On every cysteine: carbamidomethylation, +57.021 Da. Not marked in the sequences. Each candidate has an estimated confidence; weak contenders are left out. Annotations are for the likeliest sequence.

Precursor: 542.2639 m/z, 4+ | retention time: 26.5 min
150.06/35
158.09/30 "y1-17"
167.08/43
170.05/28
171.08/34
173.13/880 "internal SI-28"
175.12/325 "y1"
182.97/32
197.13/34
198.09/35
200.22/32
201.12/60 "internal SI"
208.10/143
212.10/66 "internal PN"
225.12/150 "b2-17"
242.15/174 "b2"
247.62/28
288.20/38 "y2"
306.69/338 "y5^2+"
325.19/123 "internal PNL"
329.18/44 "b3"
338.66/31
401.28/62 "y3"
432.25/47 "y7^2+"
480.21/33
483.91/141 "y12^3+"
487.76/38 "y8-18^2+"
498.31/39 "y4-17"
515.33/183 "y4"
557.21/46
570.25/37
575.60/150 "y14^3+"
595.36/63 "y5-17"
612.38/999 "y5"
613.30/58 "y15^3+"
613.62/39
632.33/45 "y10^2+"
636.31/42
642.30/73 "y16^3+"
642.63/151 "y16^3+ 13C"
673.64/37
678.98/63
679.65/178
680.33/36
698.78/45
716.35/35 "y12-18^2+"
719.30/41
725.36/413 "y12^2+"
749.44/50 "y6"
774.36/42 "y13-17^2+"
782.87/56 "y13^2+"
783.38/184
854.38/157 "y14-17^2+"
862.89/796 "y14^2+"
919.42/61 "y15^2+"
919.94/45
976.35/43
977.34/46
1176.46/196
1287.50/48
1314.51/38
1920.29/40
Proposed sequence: LQSICDGERDENHPNLIR
Estimated confidence: 99%
PTMs: only the fixed ones | Calculated mass: 2165.0284 Da | Precursor mass error: -0.9 ppm | Intensity explained: 78% | Bonds covered: 13 of 17 | Order not fixed by the main ion series: L1-Q2, G7-E8, R9-E11

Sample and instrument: Derived from Homo sapiens. Recorded for this sample: clinical group: rheumatoid arthritis; material: CD14+ monocytes; treatment: tocilizumab; time: 4 months; method: LC-MS/MS Q Exactive. Fragmentation: HCD.